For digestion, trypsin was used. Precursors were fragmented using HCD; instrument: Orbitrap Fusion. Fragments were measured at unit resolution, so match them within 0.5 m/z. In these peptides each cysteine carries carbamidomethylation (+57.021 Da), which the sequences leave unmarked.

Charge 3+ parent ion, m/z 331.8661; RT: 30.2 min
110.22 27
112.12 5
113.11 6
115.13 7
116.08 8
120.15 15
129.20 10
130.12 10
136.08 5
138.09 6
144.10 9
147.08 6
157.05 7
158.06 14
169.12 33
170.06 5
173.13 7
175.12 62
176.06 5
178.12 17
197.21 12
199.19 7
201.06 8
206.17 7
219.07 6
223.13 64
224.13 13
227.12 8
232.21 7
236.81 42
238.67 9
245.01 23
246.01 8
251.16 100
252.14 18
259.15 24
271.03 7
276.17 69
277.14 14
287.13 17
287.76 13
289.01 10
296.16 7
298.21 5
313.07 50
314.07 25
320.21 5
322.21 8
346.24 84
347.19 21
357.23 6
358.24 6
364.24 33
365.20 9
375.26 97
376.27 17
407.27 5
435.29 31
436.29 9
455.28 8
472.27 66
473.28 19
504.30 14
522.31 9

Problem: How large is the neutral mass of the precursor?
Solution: From (m/z − 1.00728) × 3 we get 992.576 Da.

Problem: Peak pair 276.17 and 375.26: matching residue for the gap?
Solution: The spacing of 99.09 matches valine (V), whose residue mass is 99.07.

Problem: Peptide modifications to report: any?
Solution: No modifications to list.

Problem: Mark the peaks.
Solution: y1-NH3+ 158.06 | y1+ 175.12 | a2+ 223.13 | y4++ 236.81 | b2+ 251.16 | y2-NH3+ 259.15 | y2+ 276.17 | b3-H2O+ 346.24 | y3-H2O+ 357.23 | y3-NH3+ 358.24 | b3+ 364.24 | b3+ iso1 365.20 | y3+ 375.26 | y3+ iso1 376.27 | b4+ 435.29 | b4+ iso1 436.29 | y4-NH3+ 455.28 | y4+ 472.27 | y4+ iso1 473.28 | b5-H2O+ 504.30 | b5+ 522.31

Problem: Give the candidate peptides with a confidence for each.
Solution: HLLASPVTR
Confidence in the match: firm

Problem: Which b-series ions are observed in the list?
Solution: b2, b3, b4 and b5.

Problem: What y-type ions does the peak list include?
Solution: y1, y2, y3 and y4.

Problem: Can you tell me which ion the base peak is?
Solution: Ion: b2+. m/z: 251.16. Corresponds to the first 2 residues (HL), charge 1+.